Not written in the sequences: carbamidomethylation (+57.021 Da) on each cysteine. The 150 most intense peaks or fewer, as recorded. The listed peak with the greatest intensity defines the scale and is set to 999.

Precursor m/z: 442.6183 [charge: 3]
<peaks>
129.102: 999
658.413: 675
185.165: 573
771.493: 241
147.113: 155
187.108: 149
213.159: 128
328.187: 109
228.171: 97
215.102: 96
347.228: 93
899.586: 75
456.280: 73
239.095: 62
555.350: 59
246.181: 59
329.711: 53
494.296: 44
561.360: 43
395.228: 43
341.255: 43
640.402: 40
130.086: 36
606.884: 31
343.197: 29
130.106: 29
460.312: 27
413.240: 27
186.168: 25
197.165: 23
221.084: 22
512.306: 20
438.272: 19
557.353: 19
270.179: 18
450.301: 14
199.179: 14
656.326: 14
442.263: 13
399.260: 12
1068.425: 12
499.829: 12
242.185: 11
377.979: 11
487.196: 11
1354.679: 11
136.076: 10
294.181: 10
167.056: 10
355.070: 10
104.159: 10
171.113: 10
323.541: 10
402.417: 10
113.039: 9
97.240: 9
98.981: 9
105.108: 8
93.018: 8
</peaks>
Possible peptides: {"IVDVKIPTLTVK": "high"}
Elemental formula: C62H112N14O17
Calculated mass: 1324.8330 Da
Bond coverage: 11 of 11
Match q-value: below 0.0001
Precursor neutral mass: 1324.833 Da
Fragment assignments: y1-18 129.10, y1-17 130.09, y1-18 isotope 130.11, y1 147.11, a2 185.17, a2 isotope 186.17, int. VD-28 187.11, b2 213.16, int. VD 215.10, y2-18 228.17, int. KI 242.19, y2 246.18, b3 328.19, y6^2+ 329.71, int. VKI 341.26, int. DVK 343.20, y3 347.23, int. PTLT 413.24, int. VDVK 442.26, y8^2+ 450.30, int. DVKI 456.28, y4 460.31, y9^2+ 499.83, int. PTLTV 512.31, b5 555.35, y10^2+ 557.35, y5 561.36, y11^2+ 606.88, y6-18 640.40, y6 658.41, y7 771.49, y8 899.59

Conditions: The sample was sourced from Nitrososphaera viennensis EN76. Recorded for this sample: strain: EN76; material: cells; treatment: copper limitation (TETA chelator); time: 13 days; extract: TRIzol protein extract. The peptides come from proteins digested with trypsin. The data come from Q Exactive Plus. The peak lists were processed by MaxQuant, which moves fragments of known charge to their 1+ m/z.